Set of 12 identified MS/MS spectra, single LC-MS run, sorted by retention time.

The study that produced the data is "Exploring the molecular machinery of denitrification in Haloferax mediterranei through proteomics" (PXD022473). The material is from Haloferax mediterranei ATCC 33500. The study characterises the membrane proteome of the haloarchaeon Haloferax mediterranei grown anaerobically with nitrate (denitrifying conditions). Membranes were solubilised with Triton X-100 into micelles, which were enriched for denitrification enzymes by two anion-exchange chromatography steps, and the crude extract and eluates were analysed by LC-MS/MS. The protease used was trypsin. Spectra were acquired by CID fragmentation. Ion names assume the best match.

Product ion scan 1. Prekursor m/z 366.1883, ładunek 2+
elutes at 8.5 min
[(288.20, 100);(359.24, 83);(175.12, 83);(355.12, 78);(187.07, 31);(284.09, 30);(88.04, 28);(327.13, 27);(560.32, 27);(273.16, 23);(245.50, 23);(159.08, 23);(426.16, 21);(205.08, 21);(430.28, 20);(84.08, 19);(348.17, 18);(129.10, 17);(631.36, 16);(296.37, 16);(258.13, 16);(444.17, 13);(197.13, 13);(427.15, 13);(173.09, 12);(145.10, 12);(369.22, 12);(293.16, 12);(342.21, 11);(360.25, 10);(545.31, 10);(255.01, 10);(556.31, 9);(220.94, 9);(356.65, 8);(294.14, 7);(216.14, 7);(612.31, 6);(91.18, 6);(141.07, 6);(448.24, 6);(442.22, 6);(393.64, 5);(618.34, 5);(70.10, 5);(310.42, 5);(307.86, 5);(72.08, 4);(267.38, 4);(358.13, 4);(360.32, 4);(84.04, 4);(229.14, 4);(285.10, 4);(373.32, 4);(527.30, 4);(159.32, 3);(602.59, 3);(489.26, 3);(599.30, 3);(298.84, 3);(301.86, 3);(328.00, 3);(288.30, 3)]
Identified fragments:
84.04  imm E-18
88.04  imm D
159.08  a2
175.12  y1
187.07  b2
273.16  y5^2
284.09  b3-18
288.20  y2
293.16  y6-17^2
342.21  y3-17
355.12  b4-18
359.24  y3
426.16  b5-18
430.28  y4
444.17  b5
527.30  y5-18
545.31  y5
Shortlist:
  EGDAAIR, probability 0.98
PTMs: none; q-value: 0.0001; Species: Haloferax mediterranei; Observed mass: 730.362 Da

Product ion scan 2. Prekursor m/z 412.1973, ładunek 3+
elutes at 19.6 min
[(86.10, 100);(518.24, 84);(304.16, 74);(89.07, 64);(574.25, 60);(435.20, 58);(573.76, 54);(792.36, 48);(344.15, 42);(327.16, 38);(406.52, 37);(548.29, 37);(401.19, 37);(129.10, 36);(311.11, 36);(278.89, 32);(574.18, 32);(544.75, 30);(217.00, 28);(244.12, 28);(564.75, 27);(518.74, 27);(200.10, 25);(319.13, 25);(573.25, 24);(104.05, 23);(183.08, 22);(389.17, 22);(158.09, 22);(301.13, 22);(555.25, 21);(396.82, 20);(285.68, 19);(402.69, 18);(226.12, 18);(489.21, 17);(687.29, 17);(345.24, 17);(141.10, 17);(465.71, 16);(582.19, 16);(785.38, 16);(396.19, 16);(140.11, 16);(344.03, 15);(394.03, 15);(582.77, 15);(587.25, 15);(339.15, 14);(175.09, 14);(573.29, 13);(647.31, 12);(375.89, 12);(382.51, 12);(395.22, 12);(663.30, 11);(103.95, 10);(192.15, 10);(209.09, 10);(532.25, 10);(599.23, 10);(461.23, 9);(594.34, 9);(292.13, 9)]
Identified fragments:
86.10  imm L/I
104.05  imm M
158.09  y1-17
183.08  b2-17
200.10  b2
304.16  y2
344.15  b6^2
406.52  p-17^3
435.20  y3
518.24  y8^2
548.29  y4
555.25  b5-17
573.76  y9-17^2
687.29  b6
792.36  y6
Shortlist:
  AQDKEDLMER, probability 0.99
PTMs: none; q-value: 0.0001; Species: Haloferax mediterranei; Observed mass: 1233.570 Da

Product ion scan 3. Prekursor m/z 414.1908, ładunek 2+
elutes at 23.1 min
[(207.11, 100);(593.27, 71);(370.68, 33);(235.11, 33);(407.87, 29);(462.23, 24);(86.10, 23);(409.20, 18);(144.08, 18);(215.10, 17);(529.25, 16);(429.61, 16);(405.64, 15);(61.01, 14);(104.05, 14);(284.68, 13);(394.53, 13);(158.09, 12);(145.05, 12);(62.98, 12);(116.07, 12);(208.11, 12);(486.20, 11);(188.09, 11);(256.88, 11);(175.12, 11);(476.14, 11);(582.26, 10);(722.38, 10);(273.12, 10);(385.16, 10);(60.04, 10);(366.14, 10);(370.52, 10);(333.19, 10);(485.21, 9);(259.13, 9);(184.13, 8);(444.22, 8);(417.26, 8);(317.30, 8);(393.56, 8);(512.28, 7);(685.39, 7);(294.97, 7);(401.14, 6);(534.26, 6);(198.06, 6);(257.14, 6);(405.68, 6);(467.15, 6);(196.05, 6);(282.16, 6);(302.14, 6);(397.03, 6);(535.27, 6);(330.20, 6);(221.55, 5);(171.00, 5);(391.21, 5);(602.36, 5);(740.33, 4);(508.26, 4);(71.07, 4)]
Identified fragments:
60.04  a1
104.05  imm M
158.09  y1-17
175.12  y1
207.11  a2
235.11  b2
333.19  y3
370.68  y6^2
405.68  p-17^2
444.22  y4-18
462.23  y4
593.27  y5
740.33  y6
Shortlist:
  SFMEGTR, probability 0.99
PTMs: none; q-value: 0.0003; Species: Haloferax mediterranei; Observed mass: 826.367 Da

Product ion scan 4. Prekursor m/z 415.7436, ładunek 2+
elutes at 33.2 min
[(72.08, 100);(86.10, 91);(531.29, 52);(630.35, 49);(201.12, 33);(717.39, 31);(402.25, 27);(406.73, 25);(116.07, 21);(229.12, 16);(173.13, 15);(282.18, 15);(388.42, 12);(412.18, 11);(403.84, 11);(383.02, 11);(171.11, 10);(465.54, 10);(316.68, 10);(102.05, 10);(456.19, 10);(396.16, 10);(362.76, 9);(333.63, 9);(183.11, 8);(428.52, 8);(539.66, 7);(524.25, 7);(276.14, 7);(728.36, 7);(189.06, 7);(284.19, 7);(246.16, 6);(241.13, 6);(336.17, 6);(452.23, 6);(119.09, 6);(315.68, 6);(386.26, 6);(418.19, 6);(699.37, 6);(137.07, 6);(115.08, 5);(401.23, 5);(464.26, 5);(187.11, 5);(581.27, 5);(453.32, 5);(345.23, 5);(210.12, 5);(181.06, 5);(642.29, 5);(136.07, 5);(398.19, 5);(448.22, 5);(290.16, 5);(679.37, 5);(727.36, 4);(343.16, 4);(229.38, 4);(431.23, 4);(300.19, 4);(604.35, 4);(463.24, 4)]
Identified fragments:
72.08  imm V
86.10  imm L/I
102.05  imm E
173.13  a2
183.11  b2-18
187.11  internal SV
201.12  b2
229.12  internal VE
246.16  y2
282.18  b3-18
300.19  b3
315.68  y6^2
345.23  y3
402.25  y4
406.73  p-18^2
531.29  y5
630.35  y6
699.37  y7-18
717.39  y7
Shortlist:
  LSVEGVAR, probability 0.90
PTMs: none; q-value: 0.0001; Species: Haloferax mediterranei; Observed mass: 829.473 Da

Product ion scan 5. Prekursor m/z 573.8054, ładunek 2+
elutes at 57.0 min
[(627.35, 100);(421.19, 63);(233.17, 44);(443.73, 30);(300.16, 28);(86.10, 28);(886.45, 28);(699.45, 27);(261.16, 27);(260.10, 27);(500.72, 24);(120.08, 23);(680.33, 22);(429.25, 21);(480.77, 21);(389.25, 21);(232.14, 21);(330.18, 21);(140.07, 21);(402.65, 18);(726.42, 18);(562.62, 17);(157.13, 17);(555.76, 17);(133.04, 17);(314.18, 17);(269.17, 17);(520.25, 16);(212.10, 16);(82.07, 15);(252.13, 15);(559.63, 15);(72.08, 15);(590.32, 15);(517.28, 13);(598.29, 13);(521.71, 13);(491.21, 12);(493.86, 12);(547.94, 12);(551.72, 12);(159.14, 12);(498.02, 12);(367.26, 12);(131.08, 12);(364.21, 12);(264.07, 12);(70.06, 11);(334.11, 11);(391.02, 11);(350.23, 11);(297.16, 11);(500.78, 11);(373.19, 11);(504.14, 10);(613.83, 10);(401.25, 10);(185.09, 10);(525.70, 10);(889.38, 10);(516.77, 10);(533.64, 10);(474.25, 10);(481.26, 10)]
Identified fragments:
70.06  imm P
86.10  imm L/I
120.08  imm F
133.04  imm C(cam)
232.14  y2
233.17  a2
261.16  b2
297.16  internal PQA
373.19  internal LC(cam)V
421.19  b3
443.73  y8^2
627.35  y6
726.42  y7
886.45  y8
Shortlist:
  FLC(cam)VPQAVGR, probability 0.90
PTMs: carbamidomethylation on C3; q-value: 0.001; Observed mass: 1145.596 Da

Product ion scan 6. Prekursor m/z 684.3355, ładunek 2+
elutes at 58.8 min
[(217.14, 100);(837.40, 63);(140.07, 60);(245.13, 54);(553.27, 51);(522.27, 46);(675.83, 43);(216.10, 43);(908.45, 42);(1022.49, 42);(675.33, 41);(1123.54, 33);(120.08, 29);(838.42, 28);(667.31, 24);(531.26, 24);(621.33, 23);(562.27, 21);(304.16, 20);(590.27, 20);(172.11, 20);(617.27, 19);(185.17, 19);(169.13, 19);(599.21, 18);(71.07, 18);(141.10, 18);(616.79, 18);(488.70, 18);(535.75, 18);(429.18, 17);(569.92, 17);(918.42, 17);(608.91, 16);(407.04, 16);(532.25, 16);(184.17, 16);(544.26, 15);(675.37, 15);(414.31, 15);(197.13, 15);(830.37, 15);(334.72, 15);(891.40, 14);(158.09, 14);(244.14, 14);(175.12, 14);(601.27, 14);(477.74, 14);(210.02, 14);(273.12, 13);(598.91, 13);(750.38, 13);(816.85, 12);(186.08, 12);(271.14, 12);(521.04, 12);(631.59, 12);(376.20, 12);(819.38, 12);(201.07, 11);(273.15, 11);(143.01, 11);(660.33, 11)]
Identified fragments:
120.08  imm F
158.09  y1-17
175.12  y1
216.10  internal TN
217.14  a2
245.13  b2
273.12  internal NAS
304.16  y2
522.27  y4
531.26  b5
553.27  y10-18^2
562.27  y10^2
601.27  b6-17
621.33  y5
675.33  p-18^2
675.83  p-17^2
750.38  y6
837.40  y7
908.45  y8
1022.49  y9
1123.54  y10
Shortlist:
  MLTNASEVFAER, probability 0.99
PTMs: none; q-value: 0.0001; Species: Haloferax mediterranei; Observed mass: 1366.656 Da

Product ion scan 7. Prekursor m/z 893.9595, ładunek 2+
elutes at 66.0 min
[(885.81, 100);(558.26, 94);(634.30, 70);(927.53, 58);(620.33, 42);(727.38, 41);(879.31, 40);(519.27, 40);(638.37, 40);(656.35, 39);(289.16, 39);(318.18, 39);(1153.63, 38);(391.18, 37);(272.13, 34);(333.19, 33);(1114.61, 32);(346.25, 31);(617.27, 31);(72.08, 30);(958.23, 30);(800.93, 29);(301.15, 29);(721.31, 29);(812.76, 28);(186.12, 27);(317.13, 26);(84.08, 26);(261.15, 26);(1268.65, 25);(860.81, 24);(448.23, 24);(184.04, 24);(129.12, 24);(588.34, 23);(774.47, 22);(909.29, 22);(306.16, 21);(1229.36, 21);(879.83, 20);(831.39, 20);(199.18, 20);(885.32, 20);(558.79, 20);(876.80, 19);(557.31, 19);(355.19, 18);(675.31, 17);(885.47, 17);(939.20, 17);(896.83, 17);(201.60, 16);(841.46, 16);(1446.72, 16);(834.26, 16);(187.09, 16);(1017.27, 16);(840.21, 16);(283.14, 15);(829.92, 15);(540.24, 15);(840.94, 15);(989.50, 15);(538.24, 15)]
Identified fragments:
186.12  y2-18
261.15  y3
301.15  y4-17
306.16  a2
318.18  y4
391.18  b3
519.27  b4
557.31  y7-18
617.27  b5-17
634.30  b5
727.38  y16^2
800.93  y17^2
927.53  y11
1153.63  y13
1268.65  y14
Shortlist:
  WFGKDPEPALASGLGGGK, probability 0.90
PTMs: none; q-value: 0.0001; Observed mass: 1785.904 Da

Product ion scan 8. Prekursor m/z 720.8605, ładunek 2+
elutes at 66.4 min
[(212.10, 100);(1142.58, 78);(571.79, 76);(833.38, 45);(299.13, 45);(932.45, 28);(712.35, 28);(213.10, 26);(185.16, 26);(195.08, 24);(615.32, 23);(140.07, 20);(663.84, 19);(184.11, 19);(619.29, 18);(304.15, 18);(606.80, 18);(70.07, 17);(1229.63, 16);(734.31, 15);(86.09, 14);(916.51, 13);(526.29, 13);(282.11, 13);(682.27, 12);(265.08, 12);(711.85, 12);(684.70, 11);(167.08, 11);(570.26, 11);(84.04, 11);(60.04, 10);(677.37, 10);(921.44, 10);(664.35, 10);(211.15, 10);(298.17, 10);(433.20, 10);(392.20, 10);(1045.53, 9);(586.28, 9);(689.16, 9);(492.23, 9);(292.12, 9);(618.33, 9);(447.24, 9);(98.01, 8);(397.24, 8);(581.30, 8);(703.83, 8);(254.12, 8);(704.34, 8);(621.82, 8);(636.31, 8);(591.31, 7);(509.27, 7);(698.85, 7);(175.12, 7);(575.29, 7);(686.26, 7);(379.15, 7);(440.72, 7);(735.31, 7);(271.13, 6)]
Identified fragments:
60.04  imm S
70.07  imm P
84.04  imm E-18
86.09  imm L/I
175.12  y1
184.11  a2
195.08  b2-17
212.10  b2
282.11  b3-17
299.13  b3
433.20  y3
509.27  b5
571.79  y9^2
591.31  b6-17
606.80  y10-17^2
615.32  y10^2
619.29  y4
663.84  y11^2
711.85  p-18^2
712.35  p-17^2
734.31  y5
833.38  y6
932.45  y7
1045.53  y8
1142.58  y9
1229.63  y10
Shortlist:
  NPSPIVVDWEER, probability 0.99
PTMs: none; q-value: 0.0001; Species: Haloferax mediterranei; Observed mass: 1439.706 Da

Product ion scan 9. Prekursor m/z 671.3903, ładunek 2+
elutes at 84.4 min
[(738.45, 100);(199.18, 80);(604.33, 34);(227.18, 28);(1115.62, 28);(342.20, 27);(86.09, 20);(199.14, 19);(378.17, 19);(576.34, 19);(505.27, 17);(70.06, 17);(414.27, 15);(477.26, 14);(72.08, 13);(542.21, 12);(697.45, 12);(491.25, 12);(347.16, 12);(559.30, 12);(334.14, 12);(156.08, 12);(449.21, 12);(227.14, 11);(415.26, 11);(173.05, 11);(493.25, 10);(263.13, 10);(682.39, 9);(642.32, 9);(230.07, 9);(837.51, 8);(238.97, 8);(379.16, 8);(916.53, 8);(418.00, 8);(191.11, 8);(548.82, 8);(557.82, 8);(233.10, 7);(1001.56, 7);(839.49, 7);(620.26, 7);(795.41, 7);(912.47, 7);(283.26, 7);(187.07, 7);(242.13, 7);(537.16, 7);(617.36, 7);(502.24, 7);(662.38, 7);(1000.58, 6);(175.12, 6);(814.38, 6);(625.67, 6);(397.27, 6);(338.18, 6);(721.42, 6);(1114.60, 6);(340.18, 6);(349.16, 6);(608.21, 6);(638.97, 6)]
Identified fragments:
70.06  imm P
72.08  imm V
86.09  imm L/I
199.18  a2
227.18  b2
342.20  b3
378.17  internal DYV
414.27  y4
491.25  internal LDYV
505.27  b4
576.34  a5
604.33  b5
662.38  p-18^2
721.42  y7-17
738.45  y7
837.51  y8
1000.58  y9
1115.62  y10
Shortlist:
  LLDYVPNLPIGK, probability 0.90
PTMs: none; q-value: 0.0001; Species: Haloferax mediterranei; Observed mass: 1340.766 Da

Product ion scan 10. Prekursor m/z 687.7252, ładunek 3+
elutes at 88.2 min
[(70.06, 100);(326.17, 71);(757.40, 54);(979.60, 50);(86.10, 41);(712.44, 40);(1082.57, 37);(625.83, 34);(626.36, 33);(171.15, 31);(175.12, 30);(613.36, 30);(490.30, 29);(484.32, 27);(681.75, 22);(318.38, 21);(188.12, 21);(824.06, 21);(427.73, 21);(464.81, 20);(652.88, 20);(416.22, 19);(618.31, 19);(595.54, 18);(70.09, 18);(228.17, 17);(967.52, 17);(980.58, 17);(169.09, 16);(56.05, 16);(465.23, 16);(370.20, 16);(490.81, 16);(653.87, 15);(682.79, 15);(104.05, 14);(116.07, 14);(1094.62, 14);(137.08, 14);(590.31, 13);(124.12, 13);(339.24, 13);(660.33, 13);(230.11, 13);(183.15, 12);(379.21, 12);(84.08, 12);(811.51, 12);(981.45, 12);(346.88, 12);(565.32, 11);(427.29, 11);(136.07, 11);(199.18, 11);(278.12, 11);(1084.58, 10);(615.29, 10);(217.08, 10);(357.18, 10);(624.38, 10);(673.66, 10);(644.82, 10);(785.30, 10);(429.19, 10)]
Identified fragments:
70.06  imm P
86.10  imm L/I
104.05  imm M
326.17  internal PID
370.20  b7-18^2
379.21  b7^2
427.73  b8^2
484.32  y4
490.30  y9^2
590.31  b11^2
613.36  y5
625.83  b12^2
626.36  b6
652.88  y12^2
712.44  y6
757.40  b7
811.51  y7
979.60  y9
1082.57  b10
1094.62  y10
Shortlist:
  RTLAPSMPIDPAVVEVPLR, probability 0.99
PTMs: none; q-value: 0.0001; Species: Haloferax mediterranei; Observed mass: 2060.154 Da

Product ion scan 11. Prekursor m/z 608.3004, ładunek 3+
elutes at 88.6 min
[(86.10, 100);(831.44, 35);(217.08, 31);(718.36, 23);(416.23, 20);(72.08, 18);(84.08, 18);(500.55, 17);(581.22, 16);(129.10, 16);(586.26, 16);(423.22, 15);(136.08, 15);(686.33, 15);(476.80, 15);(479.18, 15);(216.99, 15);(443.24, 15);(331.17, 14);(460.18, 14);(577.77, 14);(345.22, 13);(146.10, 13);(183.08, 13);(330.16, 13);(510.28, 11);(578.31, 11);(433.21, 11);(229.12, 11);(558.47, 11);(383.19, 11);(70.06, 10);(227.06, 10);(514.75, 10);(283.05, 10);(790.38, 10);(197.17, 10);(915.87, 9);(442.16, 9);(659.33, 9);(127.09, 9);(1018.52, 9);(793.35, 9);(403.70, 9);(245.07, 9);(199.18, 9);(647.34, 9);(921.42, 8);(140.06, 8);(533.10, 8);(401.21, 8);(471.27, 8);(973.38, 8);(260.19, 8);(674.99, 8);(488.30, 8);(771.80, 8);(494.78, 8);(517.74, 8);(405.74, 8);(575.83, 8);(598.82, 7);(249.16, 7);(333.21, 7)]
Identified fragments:
84.08  imm K-17
86.10  imm L/I
136.08  imm Y
217.08  b2
260.19  y2
416.23  y7^2
443.24  b4
479.18  internal YAED
659.33  b6-18
718.36  y6
831.44  y7
921.42  b8
Shortlist:
  TDLIYAEDAIDDDLIK, probability 0.90
PTMs: none; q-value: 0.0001; Species: Haloferax mediterranei; Observed mass: 1821.879 Da

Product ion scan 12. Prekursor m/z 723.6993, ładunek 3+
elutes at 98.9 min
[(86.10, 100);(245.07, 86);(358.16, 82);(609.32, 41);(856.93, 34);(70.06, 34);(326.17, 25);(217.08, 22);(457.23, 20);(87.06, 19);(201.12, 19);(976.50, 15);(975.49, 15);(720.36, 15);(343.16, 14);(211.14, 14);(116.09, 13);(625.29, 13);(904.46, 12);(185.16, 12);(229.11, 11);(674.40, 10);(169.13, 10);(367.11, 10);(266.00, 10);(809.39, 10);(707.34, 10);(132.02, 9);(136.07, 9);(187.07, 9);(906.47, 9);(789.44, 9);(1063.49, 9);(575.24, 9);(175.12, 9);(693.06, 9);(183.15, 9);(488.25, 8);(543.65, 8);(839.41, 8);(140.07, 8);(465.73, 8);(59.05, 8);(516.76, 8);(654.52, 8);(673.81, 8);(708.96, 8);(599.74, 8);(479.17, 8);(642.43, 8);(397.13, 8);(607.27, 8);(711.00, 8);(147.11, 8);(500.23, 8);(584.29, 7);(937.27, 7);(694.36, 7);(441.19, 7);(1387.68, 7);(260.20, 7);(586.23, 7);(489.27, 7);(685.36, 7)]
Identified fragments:
70.06  imm P
86.10  imm L/I
147.11  y1
183.15  internal PI-28
201.12  internal SI
211.14  internal PI
217.08  a2
245.07  b2
260.20  y2
326.17  internal PID
358.16  b3
457.23  b4
488.25  y9^2
674.40  y6
685.36  y13-18^2
694.36  y13^2
789.44  y7
856.93  y16^2
904.46  y8
906.47  y17^2
975.49  y9
976.50  y9 isotope
1063.49  b10-18
1387.68  y13
Shortlist:
  DEIVPIDPDSIADDTELALK, probability 0.99
PTMs: none; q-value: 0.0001; Species: Haloferax mediterranei; Observed mass: 2168.076 Da